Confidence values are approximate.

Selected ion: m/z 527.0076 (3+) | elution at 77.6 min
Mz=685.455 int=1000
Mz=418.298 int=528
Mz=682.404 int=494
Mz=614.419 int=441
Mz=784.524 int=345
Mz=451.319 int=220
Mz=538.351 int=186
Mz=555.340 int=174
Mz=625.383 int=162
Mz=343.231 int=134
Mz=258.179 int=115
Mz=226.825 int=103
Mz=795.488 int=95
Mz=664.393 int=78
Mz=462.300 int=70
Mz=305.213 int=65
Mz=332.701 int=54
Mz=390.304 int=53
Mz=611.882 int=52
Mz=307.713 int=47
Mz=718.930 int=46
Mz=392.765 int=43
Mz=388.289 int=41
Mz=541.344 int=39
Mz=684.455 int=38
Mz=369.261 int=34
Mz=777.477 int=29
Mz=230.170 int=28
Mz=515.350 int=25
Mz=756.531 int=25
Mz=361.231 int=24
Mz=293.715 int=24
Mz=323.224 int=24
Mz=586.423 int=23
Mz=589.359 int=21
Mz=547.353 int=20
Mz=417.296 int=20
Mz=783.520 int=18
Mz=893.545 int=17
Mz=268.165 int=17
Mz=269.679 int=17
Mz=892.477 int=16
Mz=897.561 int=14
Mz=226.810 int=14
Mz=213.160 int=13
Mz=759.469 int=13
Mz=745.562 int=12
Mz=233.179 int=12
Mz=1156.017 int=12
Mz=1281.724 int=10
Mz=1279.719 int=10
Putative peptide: (+304.21)-LPVAVLGSSK(+304.21)
Confidence: confident
Chemical formula: C60[13C]14H129N13[15N]4O19; Monoisotopic mass: 1578.0002 Da; Bond coverage: 9 of 9; From protein: Probable periplasmic serine endoprotease DegP-like (algY, Q6MJH7); Location: 160-169; Protein's organism: Bdellovibrio bacteriovorus; Order taken from the database: none
Ion assignments:
m/z 213.160: int(VL)
m/z 268.165: int(PVA)
m/z 269.679: y2++
m/z 305.213: cleaved tag
m/z 332.701: y4-H2O++
m/z 390.304: a1
m/z 418.298: b1
m/z 451.319: y1
m/z 515.350: b2
m/z 538.351: y2
m/z 586.423: a3
m/z 614.419: b3
m/z 625.383: y3
m/z 664.393: y4-H2O
m/z 682.404: y4
m/z 685.455: b4
m/z 756.531: a5
m/z 777.477: y5-H2O
m/z 784.524: b5
m/z 795.488: y5

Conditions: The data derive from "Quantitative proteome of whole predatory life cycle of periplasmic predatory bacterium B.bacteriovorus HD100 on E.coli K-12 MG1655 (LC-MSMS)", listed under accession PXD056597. Sample source (organism): Bdellovibrio bacteriovorus HD100. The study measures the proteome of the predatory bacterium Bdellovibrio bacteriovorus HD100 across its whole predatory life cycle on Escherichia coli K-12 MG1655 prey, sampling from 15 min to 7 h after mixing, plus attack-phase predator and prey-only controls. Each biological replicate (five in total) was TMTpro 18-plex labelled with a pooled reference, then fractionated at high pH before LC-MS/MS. Sample details: strain: HD100 and K-12 MG1655; material: cell pellet; genotype: wild type; medium: Ca/HEPES buffer. The protease used was trypsin. Instrument = Orbitrap Fusion Lumos.